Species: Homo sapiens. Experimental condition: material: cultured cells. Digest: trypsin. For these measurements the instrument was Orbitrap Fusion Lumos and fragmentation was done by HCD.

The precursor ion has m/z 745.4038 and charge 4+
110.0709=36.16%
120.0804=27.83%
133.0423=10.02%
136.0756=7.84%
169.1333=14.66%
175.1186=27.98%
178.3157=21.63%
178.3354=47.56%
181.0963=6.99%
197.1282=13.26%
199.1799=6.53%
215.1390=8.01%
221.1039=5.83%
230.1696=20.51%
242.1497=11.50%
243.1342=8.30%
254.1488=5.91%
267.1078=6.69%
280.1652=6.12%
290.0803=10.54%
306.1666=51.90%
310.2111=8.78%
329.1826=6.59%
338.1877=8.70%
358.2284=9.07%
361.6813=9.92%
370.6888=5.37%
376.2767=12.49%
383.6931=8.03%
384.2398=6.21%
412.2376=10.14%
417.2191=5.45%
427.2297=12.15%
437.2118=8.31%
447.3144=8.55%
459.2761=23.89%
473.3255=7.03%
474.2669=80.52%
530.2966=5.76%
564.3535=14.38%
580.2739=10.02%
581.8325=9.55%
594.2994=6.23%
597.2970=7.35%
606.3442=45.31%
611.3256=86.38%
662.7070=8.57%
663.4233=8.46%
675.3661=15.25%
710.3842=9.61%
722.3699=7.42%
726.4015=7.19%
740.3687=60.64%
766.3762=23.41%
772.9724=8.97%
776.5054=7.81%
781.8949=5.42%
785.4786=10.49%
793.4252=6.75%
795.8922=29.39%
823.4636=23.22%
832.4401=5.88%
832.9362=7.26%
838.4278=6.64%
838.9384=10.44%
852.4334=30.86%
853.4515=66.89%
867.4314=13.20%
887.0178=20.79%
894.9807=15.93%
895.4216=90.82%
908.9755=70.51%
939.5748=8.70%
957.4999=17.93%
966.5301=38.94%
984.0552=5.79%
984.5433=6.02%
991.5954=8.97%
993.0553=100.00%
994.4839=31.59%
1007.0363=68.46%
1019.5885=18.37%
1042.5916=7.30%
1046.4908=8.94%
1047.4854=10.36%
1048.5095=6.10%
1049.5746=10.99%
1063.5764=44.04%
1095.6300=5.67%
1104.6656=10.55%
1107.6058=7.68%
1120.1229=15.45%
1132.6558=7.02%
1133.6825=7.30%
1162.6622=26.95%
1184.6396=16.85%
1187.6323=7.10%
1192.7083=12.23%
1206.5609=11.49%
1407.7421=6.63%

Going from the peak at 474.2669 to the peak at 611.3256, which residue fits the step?
Gap 137.0587: histidine (H), residue mass 137.0589.

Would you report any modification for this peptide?
Yes, the peptide bears a TMT 6/10/11-plex tag on the N-terminus and carbamidomethylation on C4.

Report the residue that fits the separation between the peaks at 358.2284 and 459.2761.
Peak-to-peak difference 101.0477; matches threonine (T), residue mass 101.0477.

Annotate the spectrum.
175.1186 = y1+ +R; 474.2669 = y4+ +GLE; 611.3256 = y5+ +H; 306.1666 = y5++; 740.3687 = y6+ +E; 370.6888 = y6++; 853.4515 = y7+ +L; 427.2297 = y7++; 966.5301 = y8+ +L; 1162.6622 = y10+ +PV; 581.8325 = y10++; 772.9724 = y13++ +RII; 887.0178 = y15++ +LD; 993.0553 = y17++ +PD; 1042.5916 = y18++ +V; 358.2284 = b1+ +[+229.1629]-Q; 459.2761 = b2+ +T; 606.3442 = b3+ +F; 766.3762 = b4+ +C[+57.0215]; 895.4216 = b5+ +E; 994.4839 = b6+ +V; 1206.5609 = b8+ +PD; 795.8922 = b11++ +LDR; 852.4334 = b12++ +I; 908.9755 = b13++ +I; 957.4999 = b14++ +P; 1007.0363 = b15++ +V; 1063.5764 = b16++ +L; 1120.1229 = b17++ +L; 1184.6396 = b18++ +E; 594.2994 = y5-NH3+; 361.6813 = y6-H2O++; 984.0552 = y17-H2O++; 984.5433 = y17-NH3++; 169.1333 = internal VP-CO; 197.1282 = internal VP; 215.1390 = internal LE-CO; 243.1342 = internal LE; 267.1078 = internal EH; 290.0803 = internal C[+57.0215]E; 310.2111 = internal IPV; 437.2118 = internal LEHG; 597.2970 = internal PDLDR; 710.3842 = internal PDLDRI; 110.0709 = imm. H; 120.0804 = imm. F; 133.0423 = imm. C(cam); 230.1696 = cleaved tag

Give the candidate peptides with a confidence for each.
[+229.1629]-QTFC[+57.0215]EVPDLDRIIPVLLEHGLER
Chance of being right: 0.99